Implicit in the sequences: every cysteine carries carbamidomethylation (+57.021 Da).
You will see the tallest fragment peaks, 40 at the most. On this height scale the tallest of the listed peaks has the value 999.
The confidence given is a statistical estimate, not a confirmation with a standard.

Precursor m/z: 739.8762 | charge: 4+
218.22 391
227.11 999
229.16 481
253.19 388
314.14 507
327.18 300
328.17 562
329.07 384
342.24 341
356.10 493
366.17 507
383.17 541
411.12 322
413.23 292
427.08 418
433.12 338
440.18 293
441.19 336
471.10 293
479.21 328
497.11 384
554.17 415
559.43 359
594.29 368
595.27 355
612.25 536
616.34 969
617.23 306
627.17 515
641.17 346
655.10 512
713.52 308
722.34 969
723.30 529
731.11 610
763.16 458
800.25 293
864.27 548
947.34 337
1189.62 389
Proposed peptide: LIGELNHIDLAFLPIGDNFTM[Oxidation]GPEDAK - fairly high
Modifications: oxidation on M21
Error: +2.3 ppm
Species: Bacillus subtilis
Ion assignments:
218.22 391 y2+
227.11 999 b2+
229.16 481 n/a
253.19 388 n/a
314.14 507 n/a
327.18 300 n/a
328.17 562 n/a
329.07 384 n/a
342.24 341 n/a
356.10 493 n/a
366.17 507 n/a
383.17 541 n/a
411.12 322 n/a
413.23 292 b4+
427.08 418 n/a
433.12 338 n/a
440.18 293 n/a
441.19 336 n/a
471.10 293 n/a
479.21 328 n/a
497.11 384 n/a
554.17 415 n/a
559.43 359 y5+
594.29 368 n/a
595.27 355 n/a
612.25 536 n/a
616.34 969 y6+
617.23 306 y6+ M+1
627.17 515 n/a
641.17 346 n/a
655.10 512 n/a
713.52 308 n/a
722.34 969 n/a
723.30 529 n/a
731.11 610 n/a
763.16 458 y7+
800.25 293 n/a
864.27 548 y8+
947.34 337 n/a
1189.62 389 b11+

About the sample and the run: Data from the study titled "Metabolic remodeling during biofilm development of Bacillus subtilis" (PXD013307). Sample origin: Bacillus subtilis subsp. subtilis NCIB 3610 = ATCC 6051 = DSM 10. Recorded for this sample: strain: NCIB 3610; material: pellicle biofilm cells; time: 32 h. Proteins were proteolysed with trypsin. The fragments were produced by HCD. Fragments were measured at unit resolution, so match them within 0.5 m/z.